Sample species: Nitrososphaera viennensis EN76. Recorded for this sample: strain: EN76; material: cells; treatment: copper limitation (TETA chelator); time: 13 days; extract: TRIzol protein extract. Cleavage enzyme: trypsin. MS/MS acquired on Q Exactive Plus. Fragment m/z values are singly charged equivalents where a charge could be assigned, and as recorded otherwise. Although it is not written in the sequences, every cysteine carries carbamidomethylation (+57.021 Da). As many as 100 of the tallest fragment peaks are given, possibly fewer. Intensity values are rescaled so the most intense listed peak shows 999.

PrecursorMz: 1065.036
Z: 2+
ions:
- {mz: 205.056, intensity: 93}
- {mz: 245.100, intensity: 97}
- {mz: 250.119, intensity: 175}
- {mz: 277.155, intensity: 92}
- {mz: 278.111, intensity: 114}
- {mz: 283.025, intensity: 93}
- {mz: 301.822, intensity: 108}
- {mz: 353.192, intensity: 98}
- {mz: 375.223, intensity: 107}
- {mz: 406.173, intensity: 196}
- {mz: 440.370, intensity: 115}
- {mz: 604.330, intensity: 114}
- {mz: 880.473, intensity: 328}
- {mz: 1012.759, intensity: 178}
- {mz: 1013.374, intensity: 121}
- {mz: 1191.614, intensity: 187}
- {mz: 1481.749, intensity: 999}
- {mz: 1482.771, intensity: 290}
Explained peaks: 250.12 = a2, 277.16 = internal YI, 278.11 = b2, 375.22 = y3, 406.17 = b3, 604.33 = y5, 880.47 = y7, 1481.75 = y12
Ranked matches:
  NYQNKPQNYVYITQVEK, 90%
PTMs: none | Share of listed intensity explained: 61% | Cleavages seen: 6 of 16 | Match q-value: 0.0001 | Neutral mass: 2128.057 Da | Order not shown by the fragments: N1-Y2, N4-K5, P6-V10, Y11-I12, T13-Q14, V15-K17